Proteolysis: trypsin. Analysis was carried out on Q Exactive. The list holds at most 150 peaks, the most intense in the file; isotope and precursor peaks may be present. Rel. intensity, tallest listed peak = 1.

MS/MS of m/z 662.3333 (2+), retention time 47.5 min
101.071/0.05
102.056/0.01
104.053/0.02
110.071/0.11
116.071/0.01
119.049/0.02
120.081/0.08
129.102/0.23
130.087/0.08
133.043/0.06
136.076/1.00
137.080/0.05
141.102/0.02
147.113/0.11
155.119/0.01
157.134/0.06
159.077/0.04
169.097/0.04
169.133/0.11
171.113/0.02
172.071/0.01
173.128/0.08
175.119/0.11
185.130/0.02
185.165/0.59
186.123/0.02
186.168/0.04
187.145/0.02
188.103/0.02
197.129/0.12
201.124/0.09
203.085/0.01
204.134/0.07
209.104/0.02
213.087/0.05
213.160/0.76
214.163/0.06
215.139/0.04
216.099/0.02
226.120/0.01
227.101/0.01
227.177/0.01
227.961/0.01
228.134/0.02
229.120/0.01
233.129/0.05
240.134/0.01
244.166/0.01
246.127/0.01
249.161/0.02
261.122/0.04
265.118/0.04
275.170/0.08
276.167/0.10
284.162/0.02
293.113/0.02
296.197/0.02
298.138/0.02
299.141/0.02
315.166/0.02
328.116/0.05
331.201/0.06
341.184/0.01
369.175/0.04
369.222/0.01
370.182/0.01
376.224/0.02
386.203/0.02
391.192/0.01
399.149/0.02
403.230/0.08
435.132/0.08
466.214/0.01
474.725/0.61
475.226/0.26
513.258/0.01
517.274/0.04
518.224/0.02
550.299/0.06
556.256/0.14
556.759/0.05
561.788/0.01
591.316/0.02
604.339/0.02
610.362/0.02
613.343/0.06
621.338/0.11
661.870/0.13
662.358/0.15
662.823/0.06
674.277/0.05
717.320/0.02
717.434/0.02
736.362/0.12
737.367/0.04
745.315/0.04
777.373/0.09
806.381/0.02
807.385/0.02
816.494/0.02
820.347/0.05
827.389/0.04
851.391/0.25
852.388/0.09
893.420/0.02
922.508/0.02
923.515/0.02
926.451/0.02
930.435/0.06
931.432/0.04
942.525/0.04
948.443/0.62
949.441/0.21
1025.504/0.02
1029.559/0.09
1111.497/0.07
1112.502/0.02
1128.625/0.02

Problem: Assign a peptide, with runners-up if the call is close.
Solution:
#1 VLYPN[+0.9840]DAFQAGK, very strong, 99%

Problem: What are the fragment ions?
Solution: 147.113 y1; 204.134 y2; 275.170 y3; 403.230 y4; 550.299 y5; 621.338 y6; 736.362 y7; 851.391 y8; 948.443 y9; 474.725 y9²⁺; 1111.497 y10; 556.256 y10²⁺; 213.160 b2; 376.224 b3; 129.102 y1-H2O; 130.087 y1-NH3; 186.123 y2-H2O; 386.203 y4-NH3; 930.435 y9-H2O; 466.214 y9-NH3²⁺; 185.165 a2; 213.087 int(PN[+0.9840]); 233.129 int(YP-CO); 261.122 int(YP); 328.116 int(PN[+0.9840]D); 399.149 int(PN[+0.9840]DA); 674.277 int(PN[+0.9840]DAFQ); 101.071 imm Q; 120.081 imm F; 136.076 imm Y; 137.080 imm Y M+1; 186.168 a2 M+1; 214.163 b2 M+1; 475.226 y9²⁺ M+1; 556.759 y10²⁺ M+1; 737.367 y7 M+1; 852.388 y8 M+1; 931.432 y9-H2O M+1; 949.441 y9 M+1; 1112.502 y10 M+1

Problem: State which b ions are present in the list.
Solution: b2 and b3.

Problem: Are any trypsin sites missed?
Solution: Missed sites: 0.